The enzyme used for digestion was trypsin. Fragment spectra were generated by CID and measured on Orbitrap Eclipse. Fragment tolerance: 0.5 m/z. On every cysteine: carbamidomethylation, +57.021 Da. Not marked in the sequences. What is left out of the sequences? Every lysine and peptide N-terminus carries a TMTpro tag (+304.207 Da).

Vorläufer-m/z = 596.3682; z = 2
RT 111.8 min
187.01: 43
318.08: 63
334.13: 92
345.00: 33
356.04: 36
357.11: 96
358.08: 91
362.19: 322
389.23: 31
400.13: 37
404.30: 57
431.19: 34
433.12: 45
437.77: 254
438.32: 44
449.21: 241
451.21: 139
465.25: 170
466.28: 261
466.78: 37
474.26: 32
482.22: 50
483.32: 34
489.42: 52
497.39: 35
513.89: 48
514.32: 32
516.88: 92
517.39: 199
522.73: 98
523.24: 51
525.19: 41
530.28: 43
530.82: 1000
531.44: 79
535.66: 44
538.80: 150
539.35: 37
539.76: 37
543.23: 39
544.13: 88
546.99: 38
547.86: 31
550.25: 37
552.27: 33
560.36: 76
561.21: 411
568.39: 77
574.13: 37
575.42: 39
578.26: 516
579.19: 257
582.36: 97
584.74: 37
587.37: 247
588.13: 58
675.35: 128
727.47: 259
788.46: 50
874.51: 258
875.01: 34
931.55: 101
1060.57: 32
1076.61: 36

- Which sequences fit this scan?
  VLPLFGEL
Confidence in the match: secure, 99%
Other possibilities: n/a

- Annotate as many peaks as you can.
  318.08 y3, 404.30 b1, 465.25 y4, 489.42 a2, 517.39 b2, 560.36 y5-H2O, 578.26 y5, 579.19 y5 isotope, 587.37 precursor-H2O 2+, 675.35 y6, 727.47 b4, 788.46 y7, 874.51 b5, 931.55 b6, 1060.57 b7

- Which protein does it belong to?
  O-methyltransferase (KY5_6675, A0A291QJR9), residues 105 to 112.

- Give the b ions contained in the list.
  b1, b2, b4, b5, b6 and b7.

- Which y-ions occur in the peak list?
  y3, y4, y5, y6 and y7.